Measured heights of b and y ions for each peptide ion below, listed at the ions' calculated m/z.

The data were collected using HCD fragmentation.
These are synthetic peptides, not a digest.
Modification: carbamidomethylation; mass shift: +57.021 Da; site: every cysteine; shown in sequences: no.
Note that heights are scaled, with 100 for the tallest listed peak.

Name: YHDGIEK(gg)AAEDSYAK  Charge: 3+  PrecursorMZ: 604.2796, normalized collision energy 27
147.113 24 y1
218.150 14 y2
301.130 39 b2
468.245 16 y4
473.178 7 b4
479.225 34 b7++
514.743 23 b8++
548.767 22 y9++
550.262 20 b9++
583.272 25 y5
586.262 35 b5
613.288 8 y10++
712.315 53 y6
715.305 40 b6
755.855 23 y13++
783.352 100 y7
824.384 14 y14++
832.863 7 b14++
854.389 76 y8
957.442 8 b7

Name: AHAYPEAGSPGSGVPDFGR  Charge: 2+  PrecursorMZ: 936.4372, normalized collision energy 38
175.119 9 y1
209.103 72 b2
232.140 2 y2
280.140 100 b3
379.209 47 y3
443.204 10 b4
591.289 13 y5
740.336 1 b7
747.378 1 y7
884.390 1 b9
891.432 2 y9
988.485 18 y10
1075.517 3 y11
1132.538 7 y12
1203.575 9 y13
1332.618 4 y14
1429.671 35 y15
1592.734 4 y16
1663.771 3 y17

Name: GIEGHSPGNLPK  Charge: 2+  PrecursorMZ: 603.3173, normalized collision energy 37
147.113 22 y1
171.113 20 b2
244.166 100 y2
300.155 3 b3
357.177 1 b4
357.250 7 y3
425.233 7 y8++
453.743 4 y9++
471.293 2 y4
494.236 15 b5
518.265 6 y10++
528.314 4 y5
581.268 34 b6
625.367 45 y6
678.321 1 b7
712.399 30 y7
735.342 4 b8
849.385 19 b9
906.479 8 y9
962.469 11 b10
1035.522 5 y10

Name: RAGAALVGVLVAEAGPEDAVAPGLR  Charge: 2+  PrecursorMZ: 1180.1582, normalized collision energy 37
175.119 39 y1
442.277 26 y4
513.314 13 y5
612.383 9 y6
639.394 9 b7
683.420 100 y7
795.484 9 b9
798.447 13 y8
908.568 9 b10
1007.636 9 b11
1078.673 9 b12
1081.564 9 y11
1152.601 17 y12
1207.716 22 b13
1278.753 9 b14
1335.774 9 b15
1352.680 13 y14
1451.749 9 y15
1561.870 4 b17
1564.833 4 y16
1663.901 4 y17
1676.897 39 b18
1720.923 13 y18
1819.991 4 y19
1918.039 9 b21

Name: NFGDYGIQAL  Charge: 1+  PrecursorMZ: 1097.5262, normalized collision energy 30
132.102 23 y1
262.119 80 b2
319.140 15 b3
331.198 41 y3
434.167 100 b4
597.230 23 b5
654.252 62 b6
767.336 45 b7
966.432 12 b9

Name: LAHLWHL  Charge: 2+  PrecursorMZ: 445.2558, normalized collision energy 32
132.102 19 y1
185.128 13 b2
269.161 71 y2
322.187 54 b3
353.195 100 y5++
379.708 7 b6++
388.714 39 y6++
435.271 11 b4
455.240 35 y3
568.324 29 y4
621.351 5 b5
705.383 14 y5
758.410 4 b6
776.420 7 y6